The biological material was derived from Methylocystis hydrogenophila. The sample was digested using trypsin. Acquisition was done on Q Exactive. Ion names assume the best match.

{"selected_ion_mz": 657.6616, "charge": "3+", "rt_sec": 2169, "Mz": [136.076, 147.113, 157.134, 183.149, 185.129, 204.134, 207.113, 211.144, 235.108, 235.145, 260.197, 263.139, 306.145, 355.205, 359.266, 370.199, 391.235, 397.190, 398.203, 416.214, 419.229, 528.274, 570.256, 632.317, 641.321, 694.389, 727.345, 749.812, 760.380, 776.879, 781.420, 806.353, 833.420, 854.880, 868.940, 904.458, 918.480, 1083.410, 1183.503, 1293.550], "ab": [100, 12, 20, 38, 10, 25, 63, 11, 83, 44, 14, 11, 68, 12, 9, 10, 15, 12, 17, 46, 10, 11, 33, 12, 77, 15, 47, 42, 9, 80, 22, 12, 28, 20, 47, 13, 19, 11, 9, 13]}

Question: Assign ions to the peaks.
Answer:
  147.113 y1
  355.205 y3
  694.389 y6
  781.420 y7
  918.480 y8
  528.274 y9++
  641.321 y11++
  727.345 y13++
  776.879 y14++
  833.420 y15++
  868.940 y16++
  904.458 y17++
  235.108 b2
  306.145 b3
  419.229 b4
  632.317 y11-H2O++
  207.113 a2
  391.235 a4
  157.134 internal AI-CO
  185.129 internal AI
  136.076 imm Y

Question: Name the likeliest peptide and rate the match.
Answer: YAAIVGDPEHHSPELHAK
Probability correct: 99%

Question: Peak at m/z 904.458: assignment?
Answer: That's y17++ at m/z 904.458, in other words the last 17 residues (AAIVGDPEHHSPELHAK), charge 2+.

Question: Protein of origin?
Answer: L,D-transpeptidase family protein (F7D13_03950, A0ABX6EEJ6, Methylocystis rosea), residues 261 to 278; it is shared, with other genes numbering 1.

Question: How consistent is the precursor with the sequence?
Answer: Against the calculated m/z of 657.6622, the error is -0.8 ppm.